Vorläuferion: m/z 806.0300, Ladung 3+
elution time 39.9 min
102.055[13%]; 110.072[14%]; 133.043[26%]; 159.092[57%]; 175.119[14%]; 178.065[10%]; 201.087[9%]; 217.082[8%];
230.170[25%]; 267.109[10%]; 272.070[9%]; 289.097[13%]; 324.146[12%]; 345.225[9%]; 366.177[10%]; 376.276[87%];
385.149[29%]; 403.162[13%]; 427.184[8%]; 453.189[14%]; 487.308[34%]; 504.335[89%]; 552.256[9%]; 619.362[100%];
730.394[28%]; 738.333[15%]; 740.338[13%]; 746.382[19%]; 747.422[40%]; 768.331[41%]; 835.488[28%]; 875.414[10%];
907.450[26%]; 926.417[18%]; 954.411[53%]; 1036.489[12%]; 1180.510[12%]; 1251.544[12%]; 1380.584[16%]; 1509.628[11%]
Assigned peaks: 376.276 is y1, 504.335 is y2, 619.362 is y3, 747.422 is y4, 907.450 is y5, 1036.489 is y6, 217.082 is b2, 403.162 is b3, 768.331 is b6, 954.411 is b7, 1180.510 is b9, 1251.544 is b10, 1380.584 is b11, 1509.628 is b12, 487.308 is y2-NH3, 730.394 is y4-NH3, 385.149 is b3-H2O, 740.338 is a6, 926.417 is a7, 201.087 is int(EA), 267.109 is int(EH), 289.097 is int(C[+57.0215]Q), 324.146 is int(HW), 366.177 is int(VEH), 427.184 is int(PEAE), 453.189 is int(EHW), 552.256 is int(WVEH), 102.055 is imm(E), 110.072 is imm(H), 133.043 is imm(C(cam)), 159.092 is imm(W), 230.170 is intact tag
Top hit: DTWVEHWPEAEEC[+57.0215]QDQK[+229.1629] [very high]
Modified residues: carbamidomethylation on C13 and a TMT 6/10/11-plex tag on K17
Formula: C102[13C]4H151N26[15N]O36S
Calculated mass: 2415.0640 Da
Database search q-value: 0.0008
Protein match: Complement C3 (C3, P01027)
Residues: 1625-1641
Observed mass: 2415.068 Da
Order not fixed by the main ion series: D1-T2, V4-H6, P8-E9

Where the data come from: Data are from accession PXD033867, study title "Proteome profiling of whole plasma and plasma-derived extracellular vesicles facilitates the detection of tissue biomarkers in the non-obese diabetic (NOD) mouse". Derived from Mus musculus. Sample details: strain: NOD; fraction: HiRIEF fraction 02. The peptides result from digestion with trypsin. Instrument: Q Exactive HF (fragmentation by HCD).